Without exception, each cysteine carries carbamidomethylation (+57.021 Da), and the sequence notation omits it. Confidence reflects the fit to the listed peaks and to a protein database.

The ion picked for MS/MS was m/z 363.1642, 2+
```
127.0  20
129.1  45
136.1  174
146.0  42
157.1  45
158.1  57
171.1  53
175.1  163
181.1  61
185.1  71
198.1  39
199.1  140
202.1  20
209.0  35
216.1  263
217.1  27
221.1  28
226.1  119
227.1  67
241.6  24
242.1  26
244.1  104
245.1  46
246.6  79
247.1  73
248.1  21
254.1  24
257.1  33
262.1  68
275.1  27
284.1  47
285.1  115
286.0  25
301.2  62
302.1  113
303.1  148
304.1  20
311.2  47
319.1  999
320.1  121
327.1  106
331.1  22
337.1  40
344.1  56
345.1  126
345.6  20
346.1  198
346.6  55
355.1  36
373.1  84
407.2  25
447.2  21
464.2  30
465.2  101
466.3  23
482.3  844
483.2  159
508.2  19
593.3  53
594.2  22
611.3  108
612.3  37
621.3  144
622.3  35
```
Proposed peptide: YDGAGSR
How sure: fairly high
Mods: none; Formula: C29H44N10O12; Calculated monoisotopic mass: 724.3140 Da; Bond coverage: 3 of 6; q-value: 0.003; From protein: Activating molecule in BECN1-regulated autophagy protein 1 (AMBRA1, Q9C0C7); Position in protein: 704-710; Taxon: Homo sapiens; Order taken from the database: Y1-A4
Peak assignments:
175.1 → y1
262.1 → y2
319.1 → y3
407.2 → b4
464.2 → b5
157.1 → y1-18
158.1 → y1-17
244.1 → y2-18
301.2 → y3-18
302.1 → y3-17

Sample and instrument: Taxonomy: Homo sapiens. The digest was prepared with trypsin. MS2 spectra: HCD, acquired on Orbitrap Fusion Lumos. Fragment m/z values are accurate only to about 0.5.